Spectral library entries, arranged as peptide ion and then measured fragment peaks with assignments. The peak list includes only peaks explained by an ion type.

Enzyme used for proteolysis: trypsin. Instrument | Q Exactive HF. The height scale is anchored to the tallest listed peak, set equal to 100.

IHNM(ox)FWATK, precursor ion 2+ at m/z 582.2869
159.091/17 <W immonium>
223.155/36 <a2>
224.113/3 <internal-HN-CO>
230.150/14 <y2-H2O>
248.160/41 <y2>
251.150/100 <b2>
252.108/16 <internal-HN>
262.085/16 <internal-NM(ox)>
301.187/4 <y3-H2O>
319.198/27 <y3>
365.193/10 <b3>
399.144/4 <internal-HNM(ox)>
481.190/4 <internal-M(ox)FW>
493.744/34 <y8-CH4SO(2+)>
505.279/18 <y4>
512.230/3 <b4>
516.737/4 <y8-H2O(2+)>
525.744/35 <y8(2+)>
546.212/9 <internal-HNM(ox)F>
550.291/4 <prec-CH4SO(2+)>
652.347/10 <y5>
659.297/15 <b5>
735.380/13 <y6-CH4SO>
799.383/4 <y6>
852.411/5 <b7-CH4SO>
913.425/33 <y7>
Match probability: 99%

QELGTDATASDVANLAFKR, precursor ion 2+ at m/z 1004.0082
175.118/29 <y1>
230.113/15 <a2>
240.096/19 <b2-H2O>
258.107/50 <b2>
371.192/21 <b3>
411.184/17 <b4-NH3>
450.278/16 <y3>
626.274/19 <b6-H2O>
627.265/18 <b6-NH3>
819.476/28 <y7>
918.546/77 <y8>
994.997/51 <prec-H2O(2+)>
1033.556/23 <y9>
1120.608/65 <y10>
1191.637/93 <y11>
1292.692/100 <y12>
1363.738/75 <y13>
1636.817/58 <y16>
Match probability: 99%

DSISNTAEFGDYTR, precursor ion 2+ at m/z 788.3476
201.122/16 <internal-SI>
202.080/10 <internal-SN>
203.065/25 <b2>
298.138/48 <b3-H2O>
385.170/14 <b4-H2O>
439.228/51 <y3>
611.274/66 <y5>
758.346/64 <y6>
887.382/59 <y7>
958.432/82 <y8>
1059.466/20 <y9>
1173.514/26 <y10>
1243.525/48 <y11-NH3>
1260.536/100 <y11>
Match probability: 99%

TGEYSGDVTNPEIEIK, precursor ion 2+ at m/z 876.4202
159.076/66 <b2>
227.101/10 <internal-PE>
251.102/10 <internal-YS>
260.195/17 <y2>
288.119/100 <b3>
350.132/11 <internal-GEY>
371.228/16 <y3-H2O>
389.236/18 <y3>
451.178/14 <b4>
469.228/15 <internal-PEIE>
502.321/28 <y4>
582.313/14 <internal-PEIEI>
728.417/98 <y6>
842.458/15 <y7>
943.510/52 <y8>
1042.574/12 <y9>
1214.620/44 <y11>
1301.651/59 <y12>
Match probability: 99%

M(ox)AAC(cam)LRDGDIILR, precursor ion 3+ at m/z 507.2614
155.081/7 <b2-CH4SO>
158.091/8 <y1-NH3>
175.118/67 <y1>
191.084/43 <a2>
219.079/20 <b2>
232.075/7 <internal-AC(cam)>
271.175/18 <y2-NH3>
288.202/36 <y2>
401.285/34 <y3>
479.275/9 <y8(2+)>
485.928/7 <prec-CH4SO(3+)>
486.259/11 <prec-CH4SO(3+) isotope>
514.369/83 <y4>
535.818/21 <y9(2+)>
615.833/45 <y10(2+)>
651.351/100 <y11(2+)>
686.417/22 <y6>
686.870/47 <y12(2+)>
801.445/19 <y7>
940.514/8 <y8-NH3>
Match probability: 99%